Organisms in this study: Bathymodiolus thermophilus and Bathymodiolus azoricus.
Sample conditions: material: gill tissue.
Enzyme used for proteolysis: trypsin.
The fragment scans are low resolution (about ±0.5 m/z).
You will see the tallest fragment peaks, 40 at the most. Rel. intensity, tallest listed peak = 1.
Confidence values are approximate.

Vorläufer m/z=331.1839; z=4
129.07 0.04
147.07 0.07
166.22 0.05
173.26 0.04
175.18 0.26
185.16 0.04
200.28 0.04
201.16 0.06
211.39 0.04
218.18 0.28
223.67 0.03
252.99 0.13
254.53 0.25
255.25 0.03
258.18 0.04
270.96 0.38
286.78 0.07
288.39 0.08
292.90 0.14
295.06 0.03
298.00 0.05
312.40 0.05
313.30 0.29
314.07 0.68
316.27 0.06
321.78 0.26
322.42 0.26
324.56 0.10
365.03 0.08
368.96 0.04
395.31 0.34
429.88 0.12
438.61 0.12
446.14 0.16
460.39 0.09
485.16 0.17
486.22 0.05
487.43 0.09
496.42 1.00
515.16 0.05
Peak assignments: 129.07 (y1-H2O) | 147.07 (y1) | 218.18 (y2) | 292.90 (b7³⁺) | 395.31 (b6²⁺) | 429.88 (b7-H2O²⁺) | 438.61 (b7²⁺) | 446.14 (y4) | 487.43 (b8-H2O²⁺) | 496.42 (b8²⁺)
Peptide call: KRFDEISDLAK [98%]
Mods: none
Molecular formula: C58H96N16O19
Precursor mass error: +2.1 ppm
Backbone bonds with an ion: 5 of 10
Measured neutral mass: 1320.706 Da